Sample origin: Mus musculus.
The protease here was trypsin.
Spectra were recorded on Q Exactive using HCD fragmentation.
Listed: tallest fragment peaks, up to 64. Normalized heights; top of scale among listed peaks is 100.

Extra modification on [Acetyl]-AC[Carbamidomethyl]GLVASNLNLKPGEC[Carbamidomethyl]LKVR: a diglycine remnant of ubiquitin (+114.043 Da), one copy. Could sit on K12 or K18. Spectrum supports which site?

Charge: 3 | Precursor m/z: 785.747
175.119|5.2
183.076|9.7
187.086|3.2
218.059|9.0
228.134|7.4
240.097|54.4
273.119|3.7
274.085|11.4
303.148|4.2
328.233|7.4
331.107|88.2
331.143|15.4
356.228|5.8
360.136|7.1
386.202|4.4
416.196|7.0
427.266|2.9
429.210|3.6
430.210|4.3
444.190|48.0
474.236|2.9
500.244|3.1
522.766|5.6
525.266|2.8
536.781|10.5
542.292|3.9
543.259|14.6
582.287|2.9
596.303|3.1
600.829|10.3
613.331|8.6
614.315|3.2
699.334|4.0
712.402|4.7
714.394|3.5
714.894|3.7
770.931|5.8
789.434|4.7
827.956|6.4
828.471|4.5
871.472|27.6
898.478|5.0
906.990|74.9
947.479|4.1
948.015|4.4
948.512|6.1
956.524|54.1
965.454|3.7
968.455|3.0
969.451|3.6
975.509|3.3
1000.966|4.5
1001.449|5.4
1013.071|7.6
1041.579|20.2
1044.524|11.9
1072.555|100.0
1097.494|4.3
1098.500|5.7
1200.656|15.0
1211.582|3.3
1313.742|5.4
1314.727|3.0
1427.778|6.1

It sits on K18: [Acetyl]-AC[Carbamidomethyl]GLVASNLNLKPGEC[Carbamidomethyl]LK[GG]VR. The site that agrees with y8^2 at 536.781, y5 at 789.434 and y8 at 1072.555 is K18 and not K12.

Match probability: 0.99
Peak identities: y8 1072.555, b3 331.107, y15^2 906.990, y16^2 956.524, b4 444.190, y14^2 871.472, y18^2 1041.579, internal-C[Carbamidomethyl]GL 331.143, y9 1200.656, b5 543.259, b2 274.085, y8^2 536.781, y9^2 600.829, internal-C[Carbamidomethyl]G 218.059, y17^2 1013.071, internal-NL 228.134, internal-LK[GG]-28 328.233, a4 416.196, y13^2 827.956, y11 1427.778, y16-17^2 isotope 948.512, internal-LK[GG] 356.228, y12^2 770.931, y10 1313.742, y1 175.119, y15-17^2 898.478, y5 789.434, internal-ASNL 386.202, y16-17^2 948.015, internal-C[Carbamidomethyl]GLV 430.210, y11^2 isotope 714.894, internal-ASN 273.119, internal-SNLN 429.210, y11^2 714.394, y7 975.509